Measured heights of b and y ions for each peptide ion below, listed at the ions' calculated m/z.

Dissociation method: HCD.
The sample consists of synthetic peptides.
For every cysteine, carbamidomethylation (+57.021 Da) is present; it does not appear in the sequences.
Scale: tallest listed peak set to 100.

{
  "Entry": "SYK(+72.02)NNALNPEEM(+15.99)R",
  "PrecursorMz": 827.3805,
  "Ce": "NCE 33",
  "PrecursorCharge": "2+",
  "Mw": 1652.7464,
  "mz_array": [175.12,251.10,322.15,451.20,451.22,580.24,677.29,679.30,750.34,791.34,904.42,975.46,977.47,1089.50,1203.54,1203.56,1403.66],
  "intensity_array": [21,8,14,4,43,7,100,4,16,60,48,28,3,24,41,41,6],
  "ann": ["y1","b2","y2","y3","b3","y4","y5","b5","b6","y6","y7","y8","b8","y9","y10","b10","y11"]
}

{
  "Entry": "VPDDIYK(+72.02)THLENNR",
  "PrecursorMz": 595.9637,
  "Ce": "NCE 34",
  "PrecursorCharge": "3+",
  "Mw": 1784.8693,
  "mz_array": [175.12,197.13,289.16,312.16,391.70,403.20,427.18,442.22,452.23,532.25,542.28,571.28,623.81,645.33,680.35,737.87,782.39,795.38,843.91,883.44,1083.55,1246.62],
  "intensity_array": [12,10,6,4,20,22,4,17,2,43,36,2,75,62,33,51,68,100,28,91,42,35],
  "ann": ["y1","b2","y2","b3","y6(2+)","y3","b4","y7(2+)","b7(2+)","y4","y8(2+)","b9(2+)","y9(2+)","y5","y10(2+)","y11(2+)","y6","y12(2+)","y13(2+)","y7","y8","y9"]
}

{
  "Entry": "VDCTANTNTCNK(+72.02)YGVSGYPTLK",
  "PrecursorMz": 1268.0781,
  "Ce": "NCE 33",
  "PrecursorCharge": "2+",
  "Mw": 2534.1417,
  "mz_array": [147.11,215.10,260.20,361.24,458.30,621.36,678.38,765.41,864.48,921.50,1084.57,1284.68],
  "intensity_array": [6,10,19,6,100,10,19,41,8,41,22,15],
  "ann": ["y1","b2","y2","y3","y4","y5","y6","y7","y8","y9","y10","y11"]
}